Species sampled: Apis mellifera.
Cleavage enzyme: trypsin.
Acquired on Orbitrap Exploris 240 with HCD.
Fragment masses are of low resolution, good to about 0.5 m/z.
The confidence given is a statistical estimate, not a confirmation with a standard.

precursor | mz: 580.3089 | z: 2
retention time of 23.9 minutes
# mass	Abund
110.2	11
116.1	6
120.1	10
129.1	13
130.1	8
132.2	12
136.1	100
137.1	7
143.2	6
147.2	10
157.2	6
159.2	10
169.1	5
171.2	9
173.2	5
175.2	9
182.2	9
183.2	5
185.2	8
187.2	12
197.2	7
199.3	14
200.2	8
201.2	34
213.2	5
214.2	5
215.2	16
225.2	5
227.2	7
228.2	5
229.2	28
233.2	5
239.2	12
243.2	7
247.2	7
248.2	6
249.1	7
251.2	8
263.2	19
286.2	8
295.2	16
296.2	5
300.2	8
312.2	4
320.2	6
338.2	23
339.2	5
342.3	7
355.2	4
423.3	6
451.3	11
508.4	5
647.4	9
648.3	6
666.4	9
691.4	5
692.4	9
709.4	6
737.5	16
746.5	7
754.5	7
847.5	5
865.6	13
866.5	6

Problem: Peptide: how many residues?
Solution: 11 residues in total.

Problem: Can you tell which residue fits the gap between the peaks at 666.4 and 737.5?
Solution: Spacing 71.1 -> alanine (A), residue mass 71.0.

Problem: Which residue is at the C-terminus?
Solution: L/I (leucine or isoleucine).

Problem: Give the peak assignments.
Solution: 132.2 y1 +L, 295.2 y2 +Y, 201.2 b2 +LS, 338.2 b3 +H, 451.3 b4 +L, 508.4 b5 +G, 666.4 b7 +TG, 737.5 b8 +A, 865.6 b9 +Q, 691.4 y7-H2O, 692.4 y7-NH3, 320.2 b3-H2O, 847.5 b9-H2O, 173.2 a2, 110.2 immonium H, 136.1 immonium Y, 866.5 b9 iso1

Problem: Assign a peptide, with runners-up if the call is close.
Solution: LSHLGTGAQYL (confidence 99%)

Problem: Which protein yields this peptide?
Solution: Presequence protease, mitochondrial (413657, A0A7M7H675), residues 76 to 86.

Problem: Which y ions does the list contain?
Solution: y1 and y2.

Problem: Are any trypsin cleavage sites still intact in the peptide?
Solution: None.

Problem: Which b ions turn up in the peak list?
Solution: b2, b3, b4, b5, b7, b8 and b9.